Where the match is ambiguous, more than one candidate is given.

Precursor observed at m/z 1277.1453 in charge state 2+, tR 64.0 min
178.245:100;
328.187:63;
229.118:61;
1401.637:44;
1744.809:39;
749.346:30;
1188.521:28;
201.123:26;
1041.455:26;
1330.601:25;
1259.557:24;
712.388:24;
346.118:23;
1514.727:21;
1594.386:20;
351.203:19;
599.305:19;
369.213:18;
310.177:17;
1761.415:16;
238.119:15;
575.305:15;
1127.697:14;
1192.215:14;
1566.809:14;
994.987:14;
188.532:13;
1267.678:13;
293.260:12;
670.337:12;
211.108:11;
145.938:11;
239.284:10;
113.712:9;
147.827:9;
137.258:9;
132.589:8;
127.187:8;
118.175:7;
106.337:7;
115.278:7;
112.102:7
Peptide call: EVVLPASITEIAAAFYEC(+71.04)GELEK
Estimated confidence: 75%
Other possibilities: none of these (prob. 25%)
Measured neutral mass: 2552.276 Da
Interpreted peaks: b3+ = 328.187; b2+ = 229.118; y12+ = 1401.637; y15+ = 1744.809; y6+ = 749.346; y9+ = 1188.521; a2+ = 201.123; y8+ = 1041.455; y11+ = 1330.601; y10+ = 1259.557; y13+ = 1514.727; int PASITE = 599.305; int LPAS = 369.213; b3-H2O+ = 310.177; y5+ = 575.305; b2-H2O+ = 211.108

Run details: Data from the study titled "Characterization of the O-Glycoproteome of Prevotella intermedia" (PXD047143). The sample was taken from Prevotella intermedia ATCC 25611 = DSM 20706. Recorded for this sample: strain: ATCC 25611. The digestion used trypsin. Note that the instrument was Orbitrap Fusion Lumos.